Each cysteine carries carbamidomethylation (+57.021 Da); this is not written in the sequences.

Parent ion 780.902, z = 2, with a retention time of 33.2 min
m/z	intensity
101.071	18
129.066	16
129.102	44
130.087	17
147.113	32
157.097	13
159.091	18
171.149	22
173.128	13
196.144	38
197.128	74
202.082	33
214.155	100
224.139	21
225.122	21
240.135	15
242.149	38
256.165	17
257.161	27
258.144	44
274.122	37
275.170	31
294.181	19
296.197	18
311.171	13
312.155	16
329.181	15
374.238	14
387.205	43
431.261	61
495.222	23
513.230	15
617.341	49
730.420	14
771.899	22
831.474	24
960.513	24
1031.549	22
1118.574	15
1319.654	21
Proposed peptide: QLSNSAETLWGVQK (99%)
Formula: C68H109N19O23
Intensity explained: 70%
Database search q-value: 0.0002
From protein: L-lactate dehydrogenase (LOC106573043, A0A1S3MJX7)
Protein positions: 315-328
Protein's organism: Salmo salar
Measured neutral mass: 1559.789 Da
Order not shown by the fragments: Q1-L2
Assigned peaks: 214.155 a2 | 431.261 y4 | 617.341 y5 | 129.102 y1-H2O | 258.144 y2-NH3 | 242.149 b2 | 202.082 int(SN) | 147.113 y1 | 275.170 y2 | 257.161 y2-H2O | 831.474 y7 | 960.513 y8 | 1031.549 y9 | 771.899 precursor-H2O(2+) | 224.139 b2-H2O | 225.122 b2-NH3 | 1319.654 y12 | 101.071 a1 | 159.091 imm. W | 130.087 y1-NH3 | 312.155 b3-NH3 | 329.181 b3 | 1118.574 y10 | 513.230 b5-NH3 | 374.238 y3 | 730.420 y6 | 311.171 b3-H2O | 157.097 int(GV)

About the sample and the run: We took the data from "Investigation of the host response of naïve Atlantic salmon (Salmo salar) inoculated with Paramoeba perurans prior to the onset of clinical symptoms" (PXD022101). This one is from Salmo salar. Sample details: material: blood serum. enzyme=trypsin. Fragmentation by HCD; spectra measured on Q Exactive.